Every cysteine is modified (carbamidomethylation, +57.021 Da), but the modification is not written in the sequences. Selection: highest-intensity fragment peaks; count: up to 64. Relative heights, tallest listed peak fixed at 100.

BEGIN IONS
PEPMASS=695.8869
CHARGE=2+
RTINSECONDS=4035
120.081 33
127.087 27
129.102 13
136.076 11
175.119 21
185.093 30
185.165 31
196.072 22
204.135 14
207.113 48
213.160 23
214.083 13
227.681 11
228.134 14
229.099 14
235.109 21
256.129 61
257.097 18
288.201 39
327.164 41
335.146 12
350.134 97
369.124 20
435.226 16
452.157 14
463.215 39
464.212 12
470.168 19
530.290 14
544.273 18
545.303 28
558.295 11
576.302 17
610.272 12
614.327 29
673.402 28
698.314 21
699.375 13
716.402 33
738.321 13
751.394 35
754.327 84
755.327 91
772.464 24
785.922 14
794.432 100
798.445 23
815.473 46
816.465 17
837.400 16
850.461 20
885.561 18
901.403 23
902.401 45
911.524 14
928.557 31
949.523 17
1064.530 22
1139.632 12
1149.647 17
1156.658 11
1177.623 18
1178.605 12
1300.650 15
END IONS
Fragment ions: 350.134 b(3) | 207.113 a(2) | 815.473 y(7) | 463.215 b(4) | 120.081 F immonium | 716.402 y(6) | 928.557 y(8) | 614.327 b(11)-NH3++ | 545.303 y(5) | 798.445 y(7)-NH3 | 235.109 b(2) | 576.302 b(5) | 435.226 a(4) | 204.135 y(2) | 911.524 y(8)-NH3 | 129.102 y(1)-H2O | 699.375 y(6)-NH3 | 1139.632 y(10)-NH3 | 1156.658 y(10) | 558.295 b(5)-H2O
Possible sequences:
1) SFDLLVK[Carbamyl]NLNGK: high, 90%
PTMs: carbamylation on K7
Mass error: -1.7 ppm
Share of listed intensity explained: 32%
Protein match: Calcyclin-binding protein (CACYBP, Q9HB71)
Organism: Homo sapiens
Neutral mass: 1389.759 Da

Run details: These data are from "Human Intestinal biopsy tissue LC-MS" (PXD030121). Source species: Homo sapiens. Recorded for this sample: material: colon biopsy tissue; clinical group: severe ulcerative colitis; treatment: none (no infliximab history). The protease here was trypsin. Acquisition details: instrument Orbitrap Exploris 480, fragmentation HCD.